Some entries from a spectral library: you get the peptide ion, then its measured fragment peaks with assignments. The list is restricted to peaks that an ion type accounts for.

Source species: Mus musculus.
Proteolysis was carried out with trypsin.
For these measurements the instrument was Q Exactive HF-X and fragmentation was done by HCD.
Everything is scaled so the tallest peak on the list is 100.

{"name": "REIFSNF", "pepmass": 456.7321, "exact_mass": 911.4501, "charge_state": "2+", "ms2": [[84.045, 5.1, "immonium E-H2O"], [86.097, 51.6, "immonium L/I"], [87.056, 10.3, "immonium N"], [120.081, 100.0, "immonium F"], [166.086, 25.0, "y1"], [263.102, 4.5, "y2-NH3"], [286.151, 5.6, "b2"], [317.172, 1.7, "b5^2"], [350.135, 2.2, "y3-NH3"], [371.240, 8.7, "a3"], [399.235, 27.6, "b3"], [518.309, 9.9, "a4"], [546.304, 22.8, "b4"], [605.340, 3.4, "a5"], [615.325, 4.8, "b5-H2O"], [633.332, 7.0, "b5"], [719.384, 4.2, "a6"], [730.353, 2.2, "b6-NH3"], [747.376, 9.9, "b6"]]}
Est. probability: 0.99

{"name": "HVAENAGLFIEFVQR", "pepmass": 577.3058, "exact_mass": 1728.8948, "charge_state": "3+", "ms2": [[120.081, 100.0, "immonium F"], [175.119, 24.9, "y1"], [209.140, 8.6, "a2"], [233.165, 23.1, "int(LF-CO)"], [237.135, 9.7, "b2"], [243.133, 7.4, "int(IE)"], [261.160, 7.6, "int(LF)"], [286.152, 7.4, "y2-NH3"], [303.178, 8.7, "y2"], [311.651, 6.6, "b6^2"], [340.163, 5.2, "b7^2"], [390.204, 4.1, "int(FIE)"], [402.245, 11.8, "y3"], [437.215, 4.9, "b4"], [549.315, 39.9, "y4"], [551.254, 15.3, "b5"], [622.292, 5.7, "b6"], [660.345, 5.7, "y5-H2O"], [661.330, 5.2, "y5-NH3"], [678.357, 69.4, "y5"], [679.320, 52.3, "b7"], [764.404, 10.4, "a8"], [775.379, 4.2, "b8-NH3"], [791.441, 40.0, "y6"], [792.407, 48.6, "b8"], [938.508, 31.2, "y7"], [1051.590, 1.9, "y8"], [1108.615, 1.8, "y9"], [1109.613, 2.0, "y9 iso1"]]}
Est. probability: 0.99

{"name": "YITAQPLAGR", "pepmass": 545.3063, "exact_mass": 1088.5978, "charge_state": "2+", "ms2": [[84.045, 20.6, "immonium Q-NH3"], [86.097, 89.2, "immonium L/I"], [101.071, 23.4, "immonium Q"], [136.076, 90.1, "immonium Y"], [175.119, 24.6, "y1"], [215.139, 6.0, "int(IT)"], [232.140, 6.8, "y2"], [249.160, 100.0, "a2"], [277.154, 29.2, "b2"], [301.151, 7.2, "int(TAQ)"], [360.192, 8.0, "b3-H2O"], [378.202, 8.8, "b3"], [431.231, 6.5, "b4-H2O"], [496.286, 5.3, "y5-NH3"], [513.314, 64.5, "y5"], [641.370, 14.4, "y6"], [712.410, 18.5, "y7"], [813.456, 66.9, "y8"]]}
Est. probability: 0.99